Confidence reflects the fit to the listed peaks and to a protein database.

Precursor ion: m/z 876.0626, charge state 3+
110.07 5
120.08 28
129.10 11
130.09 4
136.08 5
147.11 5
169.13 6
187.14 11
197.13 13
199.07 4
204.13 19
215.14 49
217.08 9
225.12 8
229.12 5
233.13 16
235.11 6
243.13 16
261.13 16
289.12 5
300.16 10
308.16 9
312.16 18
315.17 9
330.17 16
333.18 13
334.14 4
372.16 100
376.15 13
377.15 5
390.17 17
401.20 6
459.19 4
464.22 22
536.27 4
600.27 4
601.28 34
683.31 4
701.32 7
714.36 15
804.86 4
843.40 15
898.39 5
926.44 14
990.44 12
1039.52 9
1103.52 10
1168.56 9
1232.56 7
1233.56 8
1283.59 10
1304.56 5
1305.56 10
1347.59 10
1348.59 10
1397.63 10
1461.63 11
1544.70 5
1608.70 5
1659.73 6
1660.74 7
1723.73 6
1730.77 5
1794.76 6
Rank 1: EIM(ox)LDTLADFNDELM(ox)ELHMEGK [0.99]
Modified residues: oxidation on M3 and oxidation on M15
Molecular formula: C111H176N26O41S3
Calculated mass: 2625.1648 Da
Share of listed intensity explained: 89%
Cleavages seen: 17 of 21
Order taken from the database: E1-I2, L4-L7
Assignments: 110.07 imm H; 120.08 imm F; 129.10 y1-H2O; 130.09 y1-NH3; 147.11 y1; 199.07 int DT-H2O; 204.13 y2; 215.14 a2; 217.08 int DT; 225.12 b2-H2O; 229.12 int LD; 233.13 int IM(ox)-CO; 243.13 b2; 261.13 int IM(ox); 300.16 int LAD; 312.16 int LDT-H2O; 315.17 y3-H2O; 330.17 int LDT; 333.18 y3; 334.14 int ADF; 372.16 b3-H2O; 376.15 int M(ox)LD; 377.15 int DFN; 390.17 b3; 401.20 int DTLA; 464.22 y4; 600.27 b5-H2O; 601.28 y5; 701.32 b6-H2O; 714.36 y6; 804.86 y13++; 843.40 y7; 926.44 y8-CH4SO; 990.44 y8; 1039.52 y9-CH4SO; 1103.52 y9; 1168.56 y10-CH4SO; 1232.56 y10; 1233.56 y10 13C; 1283.59 y11-CH4SO; 1347.59 y11; 1348.59 y11 13C; 1397.63 y12-CH4SO; 1461.63 y12; 1544.70 y13-CH4SO; 1608.70 y13; 1659.73 y14-CH4SO; 1660.74 y14-CH4SO 13C; 1723.73 y14; 1730.77 y15-CH4SO; 1794.76 y15

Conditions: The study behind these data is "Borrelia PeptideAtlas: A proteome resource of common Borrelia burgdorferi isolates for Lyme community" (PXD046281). The biological material was derived from Borreliella burgdorferi. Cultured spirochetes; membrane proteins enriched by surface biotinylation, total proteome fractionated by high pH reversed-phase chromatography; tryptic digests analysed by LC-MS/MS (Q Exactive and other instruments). Sample details: run type: fraction series; strain: B31-5A4; extract: total proteome, high pH reversed-phase fractionation; fraction: fraction 14.